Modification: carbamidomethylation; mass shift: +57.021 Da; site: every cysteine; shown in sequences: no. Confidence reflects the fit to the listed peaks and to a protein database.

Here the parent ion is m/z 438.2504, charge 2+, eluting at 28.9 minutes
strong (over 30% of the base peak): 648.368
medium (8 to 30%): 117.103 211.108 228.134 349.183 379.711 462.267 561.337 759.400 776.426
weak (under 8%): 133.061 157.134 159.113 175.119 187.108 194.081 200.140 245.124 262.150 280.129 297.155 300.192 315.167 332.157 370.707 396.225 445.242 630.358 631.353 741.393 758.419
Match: VQSVLSSR - 99%
Molecular formula: C36H66N12O13; Theoretical neutral mass: 874.4872 Da; Error: -1.1 ppm; Matched intensity: 89%; Species: Homo sapiens; Observed mass: 874.486 Da; Order not fixed by the main ion series: none
Labelled peaks: internal-SV-CO at 159.113, y1 at 175.119, internal-SV at 187.108, a2 at 200.140, b2-NH3 at 211.108, b2 at 228.134, y2-NH3 at 245.124, y2 at 262.150, b3-H2O at 297.155, internal-SVL at 300.192, b3 at 315.167, y3-NH3 at 332.157, y3 at 349.183, y7-H2O^2 at 379.711, b4-H2O at 396.225, y4-NH3 at 445.242, y4 at 462.267, y5 at 561.337, y6-H2O at 630.358, y6 at 648.368, y7-H2O at 758.419, y7-NH3 at 759.400, y7 at 776.426

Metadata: Sample species: Homo sapiens. Tandem mass spectra were obtained by HCD.